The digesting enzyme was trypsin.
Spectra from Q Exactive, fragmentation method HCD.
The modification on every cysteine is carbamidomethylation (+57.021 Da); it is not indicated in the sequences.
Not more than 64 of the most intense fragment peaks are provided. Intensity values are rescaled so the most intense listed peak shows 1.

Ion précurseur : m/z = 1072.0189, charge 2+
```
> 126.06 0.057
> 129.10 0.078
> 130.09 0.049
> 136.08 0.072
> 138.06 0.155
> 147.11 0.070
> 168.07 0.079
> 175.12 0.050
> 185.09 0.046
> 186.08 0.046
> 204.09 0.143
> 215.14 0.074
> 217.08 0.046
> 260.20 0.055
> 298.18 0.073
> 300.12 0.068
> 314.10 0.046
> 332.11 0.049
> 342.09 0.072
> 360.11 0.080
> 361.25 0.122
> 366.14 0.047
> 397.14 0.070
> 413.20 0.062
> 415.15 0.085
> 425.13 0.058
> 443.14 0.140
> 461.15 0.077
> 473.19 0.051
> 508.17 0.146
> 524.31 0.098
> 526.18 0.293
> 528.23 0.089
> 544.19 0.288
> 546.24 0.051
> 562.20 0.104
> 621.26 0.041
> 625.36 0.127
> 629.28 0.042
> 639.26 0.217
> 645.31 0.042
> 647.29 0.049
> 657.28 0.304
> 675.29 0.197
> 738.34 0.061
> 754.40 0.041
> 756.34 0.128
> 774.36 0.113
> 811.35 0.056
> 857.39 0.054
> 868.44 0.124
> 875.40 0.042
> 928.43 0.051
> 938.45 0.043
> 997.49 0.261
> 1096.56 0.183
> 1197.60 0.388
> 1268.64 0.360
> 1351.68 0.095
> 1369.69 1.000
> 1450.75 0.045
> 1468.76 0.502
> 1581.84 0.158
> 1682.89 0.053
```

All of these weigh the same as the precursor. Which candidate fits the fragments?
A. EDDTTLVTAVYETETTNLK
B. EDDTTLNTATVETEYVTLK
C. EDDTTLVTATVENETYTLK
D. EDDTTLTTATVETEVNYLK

(C)
Compare the matched b and y ions: 14 for A, 10 for B, 21 for C and 9 for D.

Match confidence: very strong
Ion assignments:
- y1-H2O, 129.10
- y1-NH3, 130.09
- immonium Y, 136.08
- y1, 147.11
- TL internal, 215.14
- a2, 217.08
- y2, 260.20
- a3, 332.11
- b3-H2O, 342.09
- b3, 360.11
- y3, 361.25
- b4-H2O, 443.14
- b4, 461.15
- y4, 524.31
- b5-H2O, 544.19
- b5, 562.20
- y5, 625.36
- a6, 647.29
- b6-H2O, 657.28
- b6, 675.29
- y6, 754.40
- b7-H2O, 756.34
- b7, 774.36
- b8-H2O, 857.39
- y7, 868.44
- b8, 875.40
- b9-H2O, 928.43
- y8, 997.49
- y9, 1096.56
- y10, 1197.60
- y11, 1268.64
- y12-H2O, 1351.68
- y12, 1369.69
- y13-H2O, 1450.75
- y13, 1468.76
- y14, 1581.84
- y15, 1682.89